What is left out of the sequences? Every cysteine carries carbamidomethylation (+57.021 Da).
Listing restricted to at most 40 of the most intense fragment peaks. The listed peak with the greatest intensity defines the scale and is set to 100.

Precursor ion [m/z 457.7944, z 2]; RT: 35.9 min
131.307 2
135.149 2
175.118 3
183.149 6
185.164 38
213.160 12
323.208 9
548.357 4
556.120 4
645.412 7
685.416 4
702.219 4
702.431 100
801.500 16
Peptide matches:
1. IVGPFILR, very high, 99%
Modifications: none
Molecular formula: C45H75N11O9
Theoretical neutral mass: 913.5749 Da
Mass error: -0.7 ppm
Bonds covered: 5 of 7
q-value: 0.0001
Protein match: RNA polymerase-associated protein RapA (rapA, A0A0D8FVN3)
Position in protein: 1075-1082
Protein's organism: Ferrimicrobium acidiphilum
Order not fixed by the main ion series: F5-L7
Ions assigned: 702.431 = y6, 185.164 = a2, 801.500 = y7, 213.160 = b2, 323.208 = y5++, 645.412 = y5, 548.357 = y4, 175.118 = y1

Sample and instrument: Species of origin: Ferrimicrobium acidiphilum DSM 19497. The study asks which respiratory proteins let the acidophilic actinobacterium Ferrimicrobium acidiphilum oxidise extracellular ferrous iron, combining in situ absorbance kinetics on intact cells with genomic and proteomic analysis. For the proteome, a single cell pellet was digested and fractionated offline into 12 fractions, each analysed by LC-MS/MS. The proteins underwent trypsin digestion. Note that the data were acquired on Orbitrap Fusion with HCD fragmentation.